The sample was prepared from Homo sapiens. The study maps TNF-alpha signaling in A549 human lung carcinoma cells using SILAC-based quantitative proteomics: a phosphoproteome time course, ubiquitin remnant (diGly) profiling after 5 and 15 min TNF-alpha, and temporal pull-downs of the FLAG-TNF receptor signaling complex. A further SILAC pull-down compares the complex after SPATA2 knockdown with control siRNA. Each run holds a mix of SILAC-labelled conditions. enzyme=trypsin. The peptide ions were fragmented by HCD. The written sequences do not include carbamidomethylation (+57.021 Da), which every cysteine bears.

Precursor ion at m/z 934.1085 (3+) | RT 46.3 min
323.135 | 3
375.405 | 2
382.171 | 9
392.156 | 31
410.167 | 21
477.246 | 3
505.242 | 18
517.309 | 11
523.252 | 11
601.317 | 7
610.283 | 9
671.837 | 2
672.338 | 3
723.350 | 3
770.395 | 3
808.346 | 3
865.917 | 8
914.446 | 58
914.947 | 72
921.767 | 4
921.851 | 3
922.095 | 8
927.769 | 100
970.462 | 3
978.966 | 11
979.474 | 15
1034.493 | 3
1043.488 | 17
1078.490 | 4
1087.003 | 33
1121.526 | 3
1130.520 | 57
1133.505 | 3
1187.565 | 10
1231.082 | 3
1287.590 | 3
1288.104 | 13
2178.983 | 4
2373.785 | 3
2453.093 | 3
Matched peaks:
m/z 927.769: prec-H2O³⁺
m/z 914.947: y17²⁺ isotope
m/z 914.446: y17²⁺
m/z 1130.520: y21²⁺
m/z 1087.003: y20²⁺
m/z 410.167: b4-NH3
m/z 1043.488: y19²⁺
m/z 979.474: y18²⁺ isotope
m/z 517.309: y5
m/z 978.966: y18²⁺
m/z 523.252: b5-NH3
m/z 610.283: b6-NH3
m/z 865.917: y16²⁺
m/z 601.317: y11²⁺
m/z 1078.490: y20-NH3²⁺
m/z 970.462: y18-NH3²⁺
m/z 323.135: b3-NH3
m/z 723.350: y13²⁺
m/z 1287.590: y24²⁺
Leading candidate: QPNSLSSEEPPTSEDQVGREDSALAR with an M+1 precursor, fairly confident, 90%
Mods: none | Calculated mass: 2798.2955 Da | Explained intensity: 77% | Bonds covered: 10 of 25 | Protein match: Rho guanine nucleotide exchange factor 10 (ARHGEF10, O15013) | Protein positions: 195-220